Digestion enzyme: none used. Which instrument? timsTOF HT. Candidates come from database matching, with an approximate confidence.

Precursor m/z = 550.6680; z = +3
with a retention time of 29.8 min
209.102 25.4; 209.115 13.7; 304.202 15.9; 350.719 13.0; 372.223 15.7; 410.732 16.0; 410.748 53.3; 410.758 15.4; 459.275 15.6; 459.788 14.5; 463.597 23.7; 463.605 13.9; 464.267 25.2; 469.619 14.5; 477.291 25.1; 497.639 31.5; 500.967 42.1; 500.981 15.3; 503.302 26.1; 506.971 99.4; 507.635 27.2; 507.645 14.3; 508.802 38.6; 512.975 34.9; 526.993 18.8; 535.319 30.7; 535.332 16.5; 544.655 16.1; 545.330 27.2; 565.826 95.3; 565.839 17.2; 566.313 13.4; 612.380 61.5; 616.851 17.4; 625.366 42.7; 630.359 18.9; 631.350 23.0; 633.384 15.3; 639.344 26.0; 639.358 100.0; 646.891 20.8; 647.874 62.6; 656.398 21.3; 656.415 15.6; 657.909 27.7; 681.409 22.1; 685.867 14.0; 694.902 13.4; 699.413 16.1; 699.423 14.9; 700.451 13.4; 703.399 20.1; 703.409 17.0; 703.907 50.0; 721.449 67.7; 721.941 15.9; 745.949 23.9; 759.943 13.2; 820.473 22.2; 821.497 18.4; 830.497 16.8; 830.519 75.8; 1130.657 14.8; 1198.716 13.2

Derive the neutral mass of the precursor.
1648.982 Da. Working: subtract the proton mass 1.00728 from the m/z, then multiply by 3.

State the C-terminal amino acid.
L/I (leucine or isoleucine).

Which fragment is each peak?
209.102 b2, 410.748 b7++, 459.275 b8++, 464.267 y8-H2O++, 503.302 int NFKL, 508.802 b9++, 544.655 parent-H2O+++, 565.826 b10++, 630.359 b11-H2O++, 639.358 b11++, 694.902 b12-NH3++, 699.423 int PVNFKL, 703.409 b12++, 721.449 y12++, 759.943 b13++, 820.473 b7, 830.519 y7, 1130.657 b10

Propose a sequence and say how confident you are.
AHKLRVDPVNFKLL
Match confidence: 99%

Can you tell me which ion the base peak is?
m/z 639.358 = b11++; the first 11 residues (AHKLRVDPVNF), charge 2+.

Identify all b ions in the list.
b2, b7, b8, b9, b10, b11, b12 and b13.

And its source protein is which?
Hemoglobin subunit alpha (Hba, P01942), residues 89 to 102 (shared; other genes: 7).

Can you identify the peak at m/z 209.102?
The signal at m/z 209.102 is annotated b2: the first 2 residues (AH), charge 1+.